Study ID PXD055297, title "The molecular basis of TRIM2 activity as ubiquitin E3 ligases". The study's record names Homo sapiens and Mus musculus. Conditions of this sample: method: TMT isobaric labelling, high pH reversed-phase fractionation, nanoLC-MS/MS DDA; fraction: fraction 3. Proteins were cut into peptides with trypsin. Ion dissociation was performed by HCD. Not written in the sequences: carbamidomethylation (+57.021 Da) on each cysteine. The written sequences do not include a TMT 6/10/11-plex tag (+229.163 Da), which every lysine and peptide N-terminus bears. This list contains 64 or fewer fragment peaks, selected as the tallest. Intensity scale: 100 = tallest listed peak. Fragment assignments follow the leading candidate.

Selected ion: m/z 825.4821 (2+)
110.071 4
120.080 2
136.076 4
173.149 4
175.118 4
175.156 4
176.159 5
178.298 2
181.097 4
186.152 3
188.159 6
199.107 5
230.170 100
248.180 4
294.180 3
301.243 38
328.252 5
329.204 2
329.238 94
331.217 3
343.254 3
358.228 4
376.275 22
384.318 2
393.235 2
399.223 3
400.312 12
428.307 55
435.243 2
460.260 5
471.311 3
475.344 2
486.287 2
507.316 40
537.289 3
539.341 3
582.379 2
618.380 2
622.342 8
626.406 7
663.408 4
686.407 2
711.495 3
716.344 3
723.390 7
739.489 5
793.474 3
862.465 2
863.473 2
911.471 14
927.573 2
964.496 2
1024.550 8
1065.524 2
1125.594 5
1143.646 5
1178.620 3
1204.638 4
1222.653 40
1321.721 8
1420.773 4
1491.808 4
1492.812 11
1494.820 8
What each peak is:
230.170,cleaved tag
329.238,b1
428.307,b2
507.316,y2
1222.653,y9
301.243,a1
376.275,y1
911.471,y6
400.312,a2
622.342,y3
1321.721,y10
1024.550,y7
723.390,y4
626.406,b4
1143.646,b9
199.107,int PT
1125.594,y8
739.489,b5
181.097,int PT-H2O
1204.638,y9-H2O
711.495,a5
399.223,int PTLS
927.573,b7
First choice: VVPTLSTTDMK [99%]
Elemental formula: C67[13C]8H130N14[15N]2O22S | Theoretical neutral mass: 1648.9475 Da | Precursor mass error: +1.3 ppm | Share of listed intensity explained: 78% | Order not shown by the fragments: S6-T7